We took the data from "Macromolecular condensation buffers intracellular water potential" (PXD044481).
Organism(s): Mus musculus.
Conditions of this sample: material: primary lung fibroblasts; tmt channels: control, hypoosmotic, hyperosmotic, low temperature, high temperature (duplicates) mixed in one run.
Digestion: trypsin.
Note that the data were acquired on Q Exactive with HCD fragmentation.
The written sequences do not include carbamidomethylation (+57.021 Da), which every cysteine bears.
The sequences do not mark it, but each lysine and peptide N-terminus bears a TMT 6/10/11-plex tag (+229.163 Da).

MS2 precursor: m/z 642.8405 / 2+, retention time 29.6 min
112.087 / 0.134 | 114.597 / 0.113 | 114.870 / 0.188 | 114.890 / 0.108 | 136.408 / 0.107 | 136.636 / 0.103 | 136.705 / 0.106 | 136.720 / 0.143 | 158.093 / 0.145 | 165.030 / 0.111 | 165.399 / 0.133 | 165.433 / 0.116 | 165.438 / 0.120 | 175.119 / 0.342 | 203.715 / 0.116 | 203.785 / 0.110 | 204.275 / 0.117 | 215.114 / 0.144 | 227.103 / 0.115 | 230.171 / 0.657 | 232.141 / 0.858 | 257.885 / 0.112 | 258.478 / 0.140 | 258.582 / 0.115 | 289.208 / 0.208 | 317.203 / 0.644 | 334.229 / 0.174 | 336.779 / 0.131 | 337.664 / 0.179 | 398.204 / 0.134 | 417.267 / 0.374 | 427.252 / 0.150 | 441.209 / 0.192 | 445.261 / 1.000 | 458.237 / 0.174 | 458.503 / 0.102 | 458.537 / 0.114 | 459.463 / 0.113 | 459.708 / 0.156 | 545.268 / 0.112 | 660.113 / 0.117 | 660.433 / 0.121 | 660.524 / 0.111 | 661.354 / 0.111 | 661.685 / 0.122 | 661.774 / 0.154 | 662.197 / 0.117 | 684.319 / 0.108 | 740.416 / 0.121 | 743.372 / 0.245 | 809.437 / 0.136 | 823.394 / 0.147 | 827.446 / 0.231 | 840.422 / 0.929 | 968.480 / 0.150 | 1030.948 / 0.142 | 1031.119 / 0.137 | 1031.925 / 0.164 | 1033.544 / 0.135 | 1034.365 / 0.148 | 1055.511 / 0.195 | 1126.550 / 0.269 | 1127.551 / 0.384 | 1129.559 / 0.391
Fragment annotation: 175.119 (y1) | 232.141 (y2) | 458.237 (y4) | 545.268 (y5) | 743.372 (y7) | 840.422 (y8) | 968.480 (y9) | 317.203 (b1) | 445.261 (b2) | 740.416 (b5) | 827.446 (b6) | 158.093 (y1-NH3) | 215.114 (y2-NH3) | 441.209 (y4-NH3) | 823.394 (y8-NH3) | 427.252 (b2-H2O) | 809.437 (b6-H2O) | 289.208 (a1) | 417.267 (a2) | 227.103 (internal-PE) | 112.087 (immonium R-NH3) | 230.171 (cleaved tag)
Likeliest peptide: SQPPTSPEGR (99%)
Calculated monoisotopic mass: 1283.6673 Da
Error: -0.6 ppm
Bond coverage: 7 of 9
Protein match: Utrophin (Utrn, E9Q6R7)
Protein positions: 1400-1409
Order not fixed by the main ion series: P4-T5, P7-E8